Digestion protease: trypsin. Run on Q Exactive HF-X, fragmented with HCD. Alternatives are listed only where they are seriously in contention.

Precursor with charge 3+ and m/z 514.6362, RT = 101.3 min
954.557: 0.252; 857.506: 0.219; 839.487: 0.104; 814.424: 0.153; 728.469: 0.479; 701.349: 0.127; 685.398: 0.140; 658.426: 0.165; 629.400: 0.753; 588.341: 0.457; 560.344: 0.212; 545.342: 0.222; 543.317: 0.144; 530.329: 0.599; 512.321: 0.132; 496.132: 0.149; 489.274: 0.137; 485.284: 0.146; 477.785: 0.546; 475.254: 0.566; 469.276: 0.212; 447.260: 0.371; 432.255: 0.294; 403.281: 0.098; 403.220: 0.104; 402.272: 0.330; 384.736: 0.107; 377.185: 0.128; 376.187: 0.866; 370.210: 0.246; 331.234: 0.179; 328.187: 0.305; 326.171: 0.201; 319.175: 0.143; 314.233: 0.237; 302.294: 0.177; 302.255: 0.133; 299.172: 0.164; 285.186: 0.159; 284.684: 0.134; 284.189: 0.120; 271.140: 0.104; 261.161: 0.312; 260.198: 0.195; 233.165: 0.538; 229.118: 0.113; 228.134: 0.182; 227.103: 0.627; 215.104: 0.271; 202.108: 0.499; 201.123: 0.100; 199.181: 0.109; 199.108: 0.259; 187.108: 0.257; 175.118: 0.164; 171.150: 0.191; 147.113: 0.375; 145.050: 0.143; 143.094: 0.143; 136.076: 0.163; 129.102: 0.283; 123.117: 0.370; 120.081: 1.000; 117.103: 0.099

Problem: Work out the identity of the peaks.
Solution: [(120.081, "imm F"), (129.102, "y1-18"), (147.113, "y1"), (187.108, "internal-DV-28"), (199.108, "internal-PE-28"), (201.123, "internal-LD-28"), (215.104, "internal-DV"), (227.103, "internal-PE"), (228.134, "internal-VQ"), (229.118, "internal-LD"), (233.165, "a2"), (260.198, "y2"), (261.161, "b2"), (271.140, "internal-QAA"), (299.172, "internal-VQA"), (326.171, "internal-PEV"), (328.187, "internal-LDV"), (331.234, "y3"), (370.210, "internal-VQAA"), (376.187, "b3"), (402.272, "y4"), (447.260, "a4"), (469.276, "y9-17(2+)"), (475.254, "b4"), (477.785, "y9(2+)"), (530.329, "y5"), (560.344, "a5"), (588.341, "b5"), (629.400, "y6"), (685.398, "b6"), (728.469, "y7"), (857.506, "y8"), (954.557, "y9")]

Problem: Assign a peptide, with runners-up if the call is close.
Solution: FLDVLPEVVQAALK, secure, 99%

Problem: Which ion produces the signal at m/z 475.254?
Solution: Identity of m/z 475.254: b4 - the first 4 residues (FLDV), charge 1+.

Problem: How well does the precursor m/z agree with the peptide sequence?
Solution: Error in ppm: +0.2 (calculated m/z 514.6361).

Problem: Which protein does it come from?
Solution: Uncharacterized protein (Esi_0134_0019, D7FJI2), residues 137 to 150.

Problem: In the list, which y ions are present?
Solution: y1, y2, y3, y4, y5, y6, y7, y8 and y9.